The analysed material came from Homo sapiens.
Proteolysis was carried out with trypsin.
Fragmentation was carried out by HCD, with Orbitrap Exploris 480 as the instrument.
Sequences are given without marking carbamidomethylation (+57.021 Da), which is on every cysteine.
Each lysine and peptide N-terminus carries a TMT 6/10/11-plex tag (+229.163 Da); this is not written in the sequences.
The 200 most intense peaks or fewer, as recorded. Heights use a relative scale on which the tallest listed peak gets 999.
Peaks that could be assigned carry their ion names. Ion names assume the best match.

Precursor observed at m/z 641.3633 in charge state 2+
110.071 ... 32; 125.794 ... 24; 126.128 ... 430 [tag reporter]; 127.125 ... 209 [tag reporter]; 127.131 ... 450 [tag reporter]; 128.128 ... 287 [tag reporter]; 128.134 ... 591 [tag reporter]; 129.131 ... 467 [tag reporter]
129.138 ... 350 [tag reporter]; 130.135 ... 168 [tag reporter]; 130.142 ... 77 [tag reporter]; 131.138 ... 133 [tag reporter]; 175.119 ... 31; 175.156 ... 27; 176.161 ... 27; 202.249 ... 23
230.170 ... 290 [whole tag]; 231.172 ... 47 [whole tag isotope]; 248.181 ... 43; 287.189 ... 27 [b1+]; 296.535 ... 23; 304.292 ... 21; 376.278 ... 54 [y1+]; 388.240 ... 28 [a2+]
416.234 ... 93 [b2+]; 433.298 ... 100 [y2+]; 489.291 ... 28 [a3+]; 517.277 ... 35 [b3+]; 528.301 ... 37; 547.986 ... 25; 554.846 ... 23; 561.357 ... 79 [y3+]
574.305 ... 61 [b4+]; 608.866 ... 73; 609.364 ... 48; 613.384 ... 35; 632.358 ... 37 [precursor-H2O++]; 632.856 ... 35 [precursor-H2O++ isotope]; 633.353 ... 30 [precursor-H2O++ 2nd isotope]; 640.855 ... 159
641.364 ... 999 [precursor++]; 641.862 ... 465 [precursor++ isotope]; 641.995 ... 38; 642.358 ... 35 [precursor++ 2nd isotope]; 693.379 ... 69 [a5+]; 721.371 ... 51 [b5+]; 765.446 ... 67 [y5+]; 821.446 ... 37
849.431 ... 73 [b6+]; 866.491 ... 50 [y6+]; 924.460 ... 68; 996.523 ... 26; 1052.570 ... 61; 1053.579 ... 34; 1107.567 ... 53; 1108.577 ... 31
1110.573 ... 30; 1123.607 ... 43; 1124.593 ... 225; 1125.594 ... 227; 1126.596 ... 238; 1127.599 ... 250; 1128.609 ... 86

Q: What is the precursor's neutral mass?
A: Subtract 1.00728 from the m/z and multiply the result by 2: 1280.712 Da.

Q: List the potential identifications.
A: GETGFQGK 99%

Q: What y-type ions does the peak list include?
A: y1, y2, y3, y5 and y6.

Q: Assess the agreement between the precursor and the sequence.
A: Using the theoretical m/z of 641.3638, one obtains an error of -0.8 ppm.